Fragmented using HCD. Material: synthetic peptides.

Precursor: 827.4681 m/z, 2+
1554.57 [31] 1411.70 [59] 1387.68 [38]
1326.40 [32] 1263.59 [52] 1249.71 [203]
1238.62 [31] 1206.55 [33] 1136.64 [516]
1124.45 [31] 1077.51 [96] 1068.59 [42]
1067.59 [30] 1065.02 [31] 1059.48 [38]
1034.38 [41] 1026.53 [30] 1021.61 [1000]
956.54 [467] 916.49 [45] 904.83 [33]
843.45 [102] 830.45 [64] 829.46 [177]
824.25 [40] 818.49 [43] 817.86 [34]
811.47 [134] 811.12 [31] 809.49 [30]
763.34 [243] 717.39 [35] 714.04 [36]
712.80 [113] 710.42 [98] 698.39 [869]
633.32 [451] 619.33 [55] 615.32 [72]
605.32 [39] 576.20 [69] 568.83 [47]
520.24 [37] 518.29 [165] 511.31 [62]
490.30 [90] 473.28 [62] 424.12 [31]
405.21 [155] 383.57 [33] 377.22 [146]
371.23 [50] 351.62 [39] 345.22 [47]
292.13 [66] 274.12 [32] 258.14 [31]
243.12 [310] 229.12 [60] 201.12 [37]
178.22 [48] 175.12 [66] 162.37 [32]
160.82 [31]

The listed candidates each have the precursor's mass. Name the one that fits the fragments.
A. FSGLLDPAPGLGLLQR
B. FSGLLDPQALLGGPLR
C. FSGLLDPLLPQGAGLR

(C)
Number of matched b and y ions: 12 for A, 11 for B and 17 for C.

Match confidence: 0.99
Annotation:
1021.61	y10
698.39	y7
1136.64	y11
956.54	b9
633.32	b6
1249.71	y12
518.29	b5
405.21	b4
377.22	a4
811.47	y8
843.45	b8
710.42	y14²⁺
490.30	a5
615.32	b6-H2O
292.13	b3
175.12	y1
511.31	y10²⁺
473.28	y5
229.12	internal LD
371.23	internal SGLL
345.22	y3
568.83	y11²⁺
201.12	internal LD-CO
274.12	b3-H2O
258.14	internal SGL